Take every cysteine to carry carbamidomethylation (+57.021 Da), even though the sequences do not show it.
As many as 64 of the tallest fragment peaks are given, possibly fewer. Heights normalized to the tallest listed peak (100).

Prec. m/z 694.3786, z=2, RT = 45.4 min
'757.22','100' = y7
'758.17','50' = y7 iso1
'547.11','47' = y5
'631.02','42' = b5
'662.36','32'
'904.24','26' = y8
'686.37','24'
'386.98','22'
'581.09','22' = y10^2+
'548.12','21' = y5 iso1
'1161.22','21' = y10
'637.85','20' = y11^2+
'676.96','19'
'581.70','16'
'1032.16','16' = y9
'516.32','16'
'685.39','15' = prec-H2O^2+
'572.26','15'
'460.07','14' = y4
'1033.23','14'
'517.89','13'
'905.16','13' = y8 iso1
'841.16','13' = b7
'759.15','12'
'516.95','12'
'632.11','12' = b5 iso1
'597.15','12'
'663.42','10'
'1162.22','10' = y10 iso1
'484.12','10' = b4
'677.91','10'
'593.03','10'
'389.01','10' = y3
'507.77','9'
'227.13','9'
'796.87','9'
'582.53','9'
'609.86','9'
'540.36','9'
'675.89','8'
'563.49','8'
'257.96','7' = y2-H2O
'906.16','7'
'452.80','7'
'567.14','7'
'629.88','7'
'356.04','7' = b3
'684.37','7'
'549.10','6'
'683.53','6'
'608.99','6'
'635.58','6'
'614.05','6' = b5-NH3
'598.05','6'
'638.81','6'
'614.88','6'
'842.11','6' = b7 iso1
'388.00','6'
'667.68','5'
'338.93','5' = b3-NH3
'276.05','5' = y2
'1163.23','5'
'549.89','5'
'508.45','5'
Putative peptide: ILEQM[Oxidation]PISALEK
Certainty: high, 99%
Mods: oxidation on M5
Calculated mass: 1386.7429 Da
Mass error: -0.1 ppm
Order taken from the database: P6-I7, E11-K12

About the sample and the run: The digest was prepared with trypsin. Acquired with CID fragmentation. Fragment tolerance: 0.5 m/z.